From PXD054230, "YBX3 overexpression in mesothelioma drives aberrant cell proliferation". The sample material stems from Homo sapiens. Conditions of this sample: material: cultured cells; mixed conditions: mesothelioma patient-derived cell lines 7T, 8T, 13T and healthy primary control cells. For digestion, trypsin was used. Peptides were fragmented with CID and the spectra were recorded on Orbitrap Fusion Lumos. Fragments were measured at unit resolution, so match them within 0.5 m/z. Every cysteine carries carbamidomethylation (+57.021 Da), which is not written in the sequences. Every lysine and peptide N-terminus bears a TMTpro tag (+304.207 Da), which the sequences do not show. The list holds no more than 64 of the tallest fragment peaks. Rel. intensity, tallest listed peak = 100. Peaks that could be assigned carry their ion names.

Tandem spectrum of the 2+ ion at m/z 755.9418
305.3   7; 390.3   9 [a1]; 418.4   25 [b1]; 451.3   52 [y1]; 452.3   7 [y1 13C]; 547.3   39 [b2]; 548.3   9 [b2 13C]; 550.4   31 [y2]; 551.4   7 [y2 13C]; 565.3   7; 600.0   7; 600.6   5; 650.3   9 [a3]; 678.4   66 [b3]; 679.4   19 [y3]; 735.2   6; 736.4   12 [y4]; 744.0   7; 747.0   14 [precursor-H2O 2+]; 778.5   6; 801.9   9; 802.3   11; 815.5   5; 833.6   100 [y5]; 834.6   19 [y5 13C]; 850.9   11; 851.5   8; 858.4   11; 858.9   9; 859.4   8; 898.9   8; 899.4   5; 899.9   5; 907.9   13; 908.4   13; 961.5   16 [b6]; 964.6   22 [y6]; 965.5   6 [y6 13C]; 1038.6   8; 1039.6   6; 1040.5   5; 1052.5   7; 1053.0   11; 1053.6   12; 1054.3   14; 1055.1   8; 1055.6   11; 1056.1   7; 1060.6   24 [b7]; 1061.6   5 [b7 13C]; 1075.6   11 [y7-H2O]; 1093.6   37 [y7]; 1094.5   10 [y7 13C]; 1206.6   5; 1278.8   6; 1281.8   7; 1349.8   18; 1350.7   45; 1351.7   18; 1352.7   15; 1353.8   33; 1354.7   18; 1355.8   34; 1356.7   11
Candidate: IEMPGEVK
Certainty: confident
Not ruled out: n/a
Modified residues: only the fixed ones; Elemental formula: C55[13C]14H117N11[15N]4O19S; Theoretical neutral mass: 1509.8722 Da; Mass error: -2.1 ppm; Explained intensity: 54%; Cleavages seen: 7 of 7; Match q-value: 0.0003; Precursor neutral mass: 1509.869 Da; Stretches of unproven order: none